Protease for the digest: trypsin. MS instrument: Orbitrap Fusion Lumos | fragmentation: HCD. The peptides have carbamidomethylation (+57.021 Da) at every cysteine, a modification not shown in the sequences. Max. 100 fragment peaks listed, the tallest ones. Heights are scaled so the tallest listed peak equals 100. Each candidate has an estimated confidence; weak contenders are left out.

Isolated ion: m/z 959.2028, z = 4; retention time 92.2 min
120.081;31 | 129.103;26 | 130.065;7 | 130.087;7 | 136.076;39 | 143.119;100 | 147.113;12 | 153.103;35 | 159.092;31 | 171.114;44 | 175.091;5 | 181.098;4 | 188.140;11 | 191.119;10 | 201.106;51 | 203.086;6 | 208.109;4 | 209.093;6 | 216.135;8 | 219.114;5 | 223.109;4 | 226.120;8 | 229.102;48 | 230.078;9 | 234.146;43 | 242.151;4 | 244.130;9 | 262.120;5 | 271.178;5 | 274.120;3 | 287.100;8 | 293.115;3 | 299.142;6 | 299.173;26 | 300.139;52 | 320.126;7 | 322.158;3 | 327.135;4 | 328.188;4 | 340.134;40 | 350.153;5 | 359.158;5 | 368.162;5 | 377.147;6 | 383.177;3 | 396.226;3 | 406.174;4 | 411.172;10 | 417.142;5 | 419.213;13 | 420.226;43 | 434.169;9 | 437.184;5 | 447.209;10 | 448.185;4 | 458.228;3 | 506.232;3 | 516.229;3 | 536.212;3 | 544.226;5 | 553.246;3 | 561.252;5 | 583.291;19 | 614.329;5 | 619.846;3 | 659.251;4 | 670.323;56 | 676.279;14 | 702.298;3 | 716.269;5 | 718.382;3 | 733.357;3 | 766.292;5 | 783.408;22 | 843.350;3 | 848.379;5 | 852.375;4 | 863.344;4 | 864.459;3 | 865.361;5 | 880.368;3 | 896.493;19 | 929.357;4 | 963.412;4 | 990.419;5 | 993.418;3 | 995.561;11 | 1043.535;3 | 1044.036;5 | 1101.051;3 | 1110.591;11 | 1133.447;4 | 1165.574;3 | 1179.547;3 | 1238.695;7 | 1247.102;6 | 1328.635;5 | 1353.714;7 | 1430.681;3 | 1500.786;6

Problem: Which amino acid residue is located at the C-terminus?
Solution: Lysine, written K.

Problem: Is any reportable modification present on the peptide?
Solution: Nope.

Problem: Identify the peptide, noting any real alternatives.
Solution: GLQPMAFNDGFYYEDKDDVQFDKDVLISYWSK, probability 99%

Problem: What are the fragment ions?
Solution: 147.113 y1, 234.146 y2, 420.226 y3, 583.291 y4, 670.323 y5, 783.408 y6, 896.493 y7, 995.561 y8, 1110.591 y9, 1238.695 y10, 619.846 y10++, 1353.714 y11, 1500.786 y12, 864.459 y14++, 1043.535 y17++, 1101.051 y18++, 1165.574 y19++, 1247.102 y20++, 1328.635 y21++, 1430.681 y23++, 171.114 b2, 299.173 b3, 396.226 b4, 129.103 y1-H2O, 130.087 y1-NH3, 216.135 y2-H2O, 153.103 b2-H2O, 143.119 a2, 271.178 a3, 175.091 internal-MA-CO, 191.119 internal-AF-CO, 201.106 internal-PM-CO, 203.086 internal-MA, 219.114 internal-AF, 226.120 internal-QP, 229.102 internal-PM, 230.078 internal-ND, 242.151 internal-LQ, 244.130 internal-DK, 262.120 internal-FN, 274.120 internal-WS, 287.100 internal-NDG, 293.115 internal-YE, 299.142 internal-YY-CO, 300.139 internal-PMA, 320.126 internal-DGF, 322.158 internal-YW-CO, 327.135 internal-YY, 328.188 internal-DVL, 350.153 internal-YW, 359.158 internal-DKD, 368.162 internal-GFY, 377.147 internal-FND, 434.169 internal-FNDG, 437.184 internal-SYW, 447.209 internal-PMAF, 448.185 internal-AFND, 458.228 internal-KDDV, 561.252 internal-PMAFN, 676.279 internal-PMAFND, 120.081 F immonium, 136.076 Y immonium, 159.092 W immonium, 1044.036 y17++ isotope

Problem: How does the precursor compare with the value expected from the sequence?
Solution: Theory gives m/z 959.1975; the error is then +5.6 ppm.